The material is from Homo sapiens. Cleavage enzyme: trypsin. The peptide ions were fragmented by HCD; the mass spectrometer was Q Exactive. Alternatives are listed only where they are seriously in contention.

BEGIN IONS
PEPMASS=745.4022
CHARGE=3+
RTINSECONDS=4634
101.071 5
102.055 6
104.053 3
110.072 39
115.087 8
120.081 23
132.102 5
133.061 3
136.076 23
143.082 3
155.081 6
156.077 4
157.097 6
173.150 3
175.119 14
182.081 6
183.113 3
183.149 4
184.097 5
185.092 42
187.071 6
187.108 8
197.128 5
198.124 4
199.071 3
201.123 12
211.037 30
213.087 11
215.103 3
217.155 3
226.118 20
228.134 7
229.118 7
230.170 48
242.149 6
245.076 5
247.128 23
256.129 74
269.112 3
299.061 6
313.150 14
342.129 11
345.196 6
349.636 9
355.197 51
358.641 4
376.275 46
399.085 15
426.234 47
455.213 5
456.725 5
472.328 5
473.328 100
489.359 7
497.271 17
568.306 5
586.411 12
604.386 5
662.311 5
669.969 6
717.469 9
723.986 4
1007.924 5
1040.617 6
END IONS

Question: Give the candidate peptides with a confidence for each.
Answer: [Acetyl]-AAAVAAAGAGEPQSPDELLPK[TMT6plex]
Probability: 0.99

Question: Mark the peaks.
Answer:
376.275: y1
473.328: y2
586.411: y3
1040.617: y7
185.092: b2
256.129: b3
355.197: b4
426.234: b5
497.271: b6
568.306: b7
157.097: a2
228.134: a3
115.087: int. AA-28
143.082: int. AA
187.071: int. GE
198.124: int. PQ-28
213.087: int. PD
226.118: int. PQ
242.149: int. AAV
245.076: int. DE
313.150: int. PQS
342.129: int. PDE
455.213: int. PDEL
101.071: immonium Q
102.055: immonium E
230.170: whole tag

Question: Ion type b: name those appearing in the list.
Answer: b2, b3, b4, b5, b6 and b7.

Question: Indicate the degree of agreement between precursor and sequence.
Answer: From the calculated m/z, 745.4004, an error of +2.4 ppm follows.

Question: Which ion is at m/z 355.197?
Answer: The ion b4 gives the peak at m/z 355.197; it corresponds to the first 4 residues (AAAV), charge 1+.

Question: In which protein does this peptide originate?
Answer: Mitochondrial import receptor subunit TOM22 homolog (TOMM22, Q9NS69), residues 2 to 22.